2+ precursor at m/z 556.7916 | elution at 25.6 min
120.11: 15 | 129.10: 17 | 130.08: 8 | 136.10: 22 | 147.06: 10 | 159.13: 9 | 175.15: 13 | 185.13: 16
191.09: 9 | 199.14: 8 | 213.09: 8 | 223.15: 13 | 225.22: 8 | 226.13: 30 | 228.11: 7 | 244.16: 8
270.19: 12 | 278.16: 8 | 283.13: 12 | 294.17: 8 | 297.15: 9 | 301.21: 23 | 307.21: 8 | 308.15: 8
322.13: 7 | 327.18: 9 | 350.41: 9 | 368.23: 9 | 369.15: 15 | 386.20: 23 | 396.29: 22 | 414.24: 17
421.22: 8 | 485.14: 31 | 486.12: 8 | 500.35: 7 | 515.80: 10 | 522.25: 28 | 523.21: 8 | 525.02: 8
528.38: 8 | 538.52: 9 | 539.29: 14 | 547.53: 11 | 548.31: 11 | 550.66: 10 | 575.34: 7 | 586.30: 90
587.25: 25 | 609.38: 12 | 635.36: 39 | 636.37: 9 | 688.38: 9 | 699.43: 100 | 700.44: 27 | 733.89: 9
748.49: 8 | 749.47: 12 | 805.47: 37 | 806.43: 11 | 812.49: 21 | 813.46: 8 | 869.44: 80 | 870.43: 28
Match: GSVGLITYM[Oxidation]R, probability 0.99
Mods: oxidation on M9 | Molecular formula: C48H81N13O15S | Calculated monoisotopic mass: 1111.5696 Da | Precursor error: -0.8 ppm | Cleavages seen: 8 of 9 | Precursor neutral mass: 1111.569 Da
Fragment ions: 136.10 -> Imm-Y | 175.15 -> y1 | 226.13 -> b3-H2O | 244.16 -> b3 | 283.13 -> b4-H2O | 301.21 -> b4 | 322.13 -> y2 | 350.41 -> y5²⁺ | 396.29 -> b5-H2O | 414.24 -> b5 | 485.14 -> y3 | 486.12 -> y3 13C | 528.38 -> y9²⁺ | 586.30 -> y4 | 587.25 -> y4 13C | 699.43 -> y5 | 700.44 -> y5 13C | 812.49 -> y6 | 813.46 -> y6 13C | 869.44 -> y7 | 870.43 -> y7 13C

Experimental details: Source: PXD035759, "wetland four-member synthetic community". Sample conditions: organism: Ruminiclostridium cellulolyticum + Desulfovibrio vulgaris + Methanospirillum hungatei + Methanosaeta concilii; strain: H10 + Hildenborough + JF-1 + GP6; material: cells (quad-culture cell pellet); medium: modified VM medium with 10 g/L cellulose. Digestion protease: trypsin. Measured on LTQ Orbitrap Elite (HCD). Expect fragment mass errors of up to 0.5 m/z.